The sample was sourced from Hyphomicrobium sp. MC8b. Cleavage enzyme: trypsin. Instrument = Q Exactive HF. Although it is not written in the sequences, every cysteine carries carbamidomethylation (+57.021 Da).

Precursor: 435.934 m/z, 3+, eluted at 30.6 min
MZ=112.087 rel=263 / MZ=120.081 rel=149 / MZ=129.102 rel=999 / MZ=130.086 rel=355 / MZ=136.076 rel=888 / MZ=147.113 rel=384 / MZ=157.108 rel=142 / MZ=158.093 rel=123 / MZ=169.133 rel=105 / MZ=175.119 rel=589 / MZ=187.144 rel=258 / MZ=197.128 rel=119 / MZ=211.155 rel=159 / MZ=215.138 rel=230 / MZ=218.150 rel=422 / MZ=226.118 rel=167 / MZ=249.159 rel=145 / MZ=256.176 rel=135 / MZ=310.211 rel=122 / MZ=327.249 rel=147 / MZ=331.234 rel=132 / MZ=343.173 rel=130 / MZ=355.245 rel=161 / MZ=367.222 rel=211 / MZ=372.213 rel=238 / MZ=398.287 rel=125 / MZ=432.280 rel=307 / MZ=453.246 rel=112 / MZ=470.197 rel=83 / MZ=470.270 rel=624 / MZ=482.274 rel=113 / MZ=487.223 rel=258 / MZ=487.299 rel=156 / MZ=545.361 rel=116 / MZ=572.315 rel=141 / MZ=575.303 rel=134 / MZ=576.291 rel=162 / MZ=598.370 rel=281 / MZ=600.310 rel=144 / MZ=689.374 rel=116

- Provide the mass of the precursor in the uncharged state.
  1304.780 Da, the result of (m/z minus 1.00728) times 3.

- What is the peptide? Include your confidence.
  RVVDKYITLAK
ID confidence: 0.99

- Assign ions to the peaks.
  m/z 147.113: y1
m/z 218.150: y2
m/z 331.234: y3
m/z 432.280: y4
m/z 545.361: y5
m/z 256.176: b2
m/z 355.245: b3
m/z 470.270: b4
m/z 598.370: b5
m/z 129.102: y1-H2O
m/z 130.086: y1-NH3
m/z 120.081: b2-NH3++
m/z 453.246: b4-NH3
m/z 372.213: b6-H2O++
m/z 327.249: a3
m/z 187.144: internal IT-CO
m/z 197.128: internal IT-H2O
m/z 215.138: internal IT
m/z 112.087: immonium R-NH3
m/z 136.076: immonium Y

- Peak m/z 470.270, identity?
  Ion: b4. m/z: 470.270. Corresponds to the first 4 residues (RVVD), charge 1+.

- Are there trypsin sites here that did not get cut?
  Yes, 2: after R1 and K5.

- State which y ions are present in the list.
  y1, y2, y3, y4 and y5.